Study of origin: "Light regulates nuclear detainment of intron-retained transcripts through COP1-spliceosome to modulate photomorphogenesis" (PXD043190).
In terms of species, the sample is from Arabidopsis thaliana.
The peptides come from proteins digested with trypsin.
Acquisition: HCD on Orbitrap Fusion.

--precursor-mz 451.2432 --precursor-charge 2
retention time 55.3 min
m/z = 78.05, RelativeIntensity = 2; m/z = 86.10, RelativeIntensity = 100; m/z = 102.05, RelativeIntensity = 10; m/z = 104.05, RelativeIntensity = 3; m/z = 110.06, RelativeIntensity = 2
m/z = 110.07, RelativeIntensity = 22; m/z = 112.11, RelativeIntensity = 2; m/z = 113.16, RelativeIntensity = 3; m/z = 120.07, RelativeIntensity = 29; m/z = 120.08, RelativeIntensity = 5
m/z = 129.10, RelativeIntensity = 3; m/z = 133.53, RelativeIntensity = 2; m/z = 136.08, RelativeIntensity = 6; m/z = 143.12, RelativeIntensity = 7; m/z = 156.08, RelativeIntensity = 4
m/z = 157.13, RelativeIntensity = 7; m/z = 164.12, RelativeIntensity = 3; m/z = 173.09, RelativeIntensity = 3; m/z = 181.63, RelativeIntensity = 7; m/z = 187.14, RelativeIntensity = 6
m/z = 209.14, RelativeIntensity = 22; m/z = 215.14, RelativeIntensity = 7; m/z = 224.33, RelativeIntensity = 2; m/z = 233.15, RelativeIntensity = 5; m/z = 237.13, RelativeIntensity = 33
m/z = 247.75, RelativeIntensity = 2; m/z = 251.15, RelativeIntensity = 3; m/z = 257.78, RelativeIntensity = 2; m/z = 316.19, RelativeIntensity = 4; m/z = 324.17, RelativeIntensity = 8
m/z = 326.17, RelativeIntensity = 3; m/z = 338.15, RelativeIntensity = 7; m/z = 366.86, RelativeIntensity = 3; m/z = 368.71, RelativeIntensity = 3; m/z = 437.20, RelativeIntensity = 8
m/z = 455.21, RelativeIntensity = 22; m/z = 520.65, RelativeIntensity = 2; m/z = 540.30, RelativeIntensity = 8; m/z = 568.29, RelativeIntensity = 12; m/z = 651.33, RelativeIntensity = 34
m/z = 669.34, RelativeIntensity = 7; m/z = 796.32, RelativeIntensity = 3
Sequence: HVSMITIT
Conf.: near certain, 99%
Modifications: none; Molecular formula: C39H68N10O12S; Calculated monoisotopic mass: 900.4739 Da; Share of listed intensity explained: 79%; Precursor neutral mass: 900.472 Da; Peptide ends: one end was not made by the enzyme; Order not fixed by the main ion series: H1-V2
Assigned peaks:
m/z = 78.05, RelativeIntensity = 2, id = ?; m/z = 86.10, RelativeIntensity = 100, id = imm. L/I; m/z = 102.05, RelativeIntensity = 10, id = y1-18; m/z = 104.05, RelativeIntensity = 3, id = imm. M; m/z = 110.06, RelativeIntensity = 2, id = ?
m/z = 110.07, RelativeIntensity = 22, id = imm. H; m/z = 112.11, RelativeIntensity = 2, id = ?; m/z = 113.16, RelativeIntensity = 3, id = ?; m/z = 120.07, RelativeIntensity = 29, id = y1; m/z = 120.08, RelativeIntensity = 5, id = ?
m/z = 129.10, RelativeIntensity = 3, id = ?; m/z = 133.53, RelativeIntensity = 2, id = ?; m/z = 136.08, RelativeIntensity = 6, id = ?; m/z = 143.12, RelativeIntensity = 7, id = ?; m/z = 156.08, RelativeIntensity = 4, id = ?
m/z = 157.13, RelativeIntensity = 7, id = ?; m/z = 164.12, RelativeIntensity = 3, id = ?; m/z = 173.09, RelativeIntensity = 3, id = ?; m/z = 181.63, RelativeIntensity = 7, id = ?; m/z = 187.14, RelativeIntensity = 6, id = ?
m/z = 209.14, RelativeIntensity = 22, id = a2; m/z = 215.14, RelativeIntensity = 7, id = y2-18; m/z = 224.33, RelativeIntensity = 2, id = ?; m/z = 233.15, RelativeIntensity = 5, id = y2; m/z = 237.13, RelativeIntensity = 33, id = b2
m/z = 247.75, RelativeIntensity = 2, id = ?; m/z = 251.15, RelativeIntensity = 3, id = ?; m/z = 257.78, RelativeIntensity = 2, id = ?; m/z = 316.19, RelativeIntensity = 4, id = y3-18; m/z = 324.17, RelativeIntensity = 8, id = b3
m/z = 326.17, RelativeIntensity = 3, id = b6-18(2+); m/z = 338.15, RelativeIntensity = 7, id = ?; m/z = 366.86, RelativeIntensity = 3, id = ?; m/z = 368.71, RelativeIntensity = 3, id = ?; m/z = 437.20, RelativeIntensity = 8, id = b4-18
m/z = 455.21, RelativeIntensity = 22, id = b4; m/z = 520.65, RelativeIntensity = 2, id = ?; m/z = 540.30, RelativeIntensity = 8, id = a5; m/z = 568.29, RelativeIntensity = 12, id = b5; m/z = 651.33, RelativeIntensity = 34, id = b6-18
m/z = 669.34, RelativeIntensity = 7, id = b6; m/z = 796.32, RelativeIntensity = 3, id = ?